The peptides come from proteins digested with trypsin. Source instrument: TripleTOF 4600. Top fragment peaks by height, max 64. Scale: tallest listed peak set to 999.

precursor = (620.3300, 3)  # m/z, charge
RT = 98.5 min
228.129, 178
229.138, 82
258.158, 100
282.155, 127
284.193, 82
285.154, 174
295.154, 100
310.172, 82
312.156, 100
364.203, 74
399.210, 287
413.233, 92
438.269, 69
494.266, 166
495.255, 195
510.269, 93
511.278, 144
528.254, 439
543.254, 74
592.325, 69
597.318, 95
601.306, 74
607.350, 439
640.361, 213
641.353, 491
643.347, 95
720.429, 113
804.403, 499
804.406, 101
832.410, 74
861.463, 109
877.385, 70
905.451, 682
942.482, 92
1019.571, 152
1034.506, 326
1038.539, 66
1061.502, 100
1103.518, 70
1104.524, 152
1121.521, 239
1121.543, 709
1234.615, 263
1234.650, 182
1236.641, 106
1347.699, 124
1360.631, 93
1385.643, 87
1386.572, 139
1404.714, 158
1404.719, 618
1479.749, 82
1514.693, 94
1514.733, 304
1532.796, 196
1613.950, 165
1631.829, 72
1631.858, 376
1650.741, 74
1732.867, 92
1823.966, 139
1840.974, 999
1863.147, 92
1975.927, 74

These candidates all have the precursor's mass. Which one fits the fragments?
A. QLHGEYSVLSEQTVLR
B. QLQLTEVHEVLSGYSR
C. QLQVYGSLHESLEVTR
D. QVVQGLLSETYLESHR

It's D: QVVQGLLSETYLESHR. Tally of matched b and y ions: 0 for A, 0 for B, 0 for C and 11 for D.

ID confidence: 0.99
Peak labels: y7 = 905.451, y6 = 804.403, b6-18 = 607.350, y4 = 528.254, y8 = 1034.506, y13-18 = 1514.733, y3 = 399.210, y10 = 1234.615, y9 = 1121.521, y13 = 1532.796, b5-17 = 495.255, b5-18 = 494.266, y12 = 1404.714, y11 = 1347.699, b7-18 = 720.429, y2-17 = 295.154, b3-17 = 310.172, y14 = 1631.829, y9-18 = 1103.518, b10-17 = 1038.539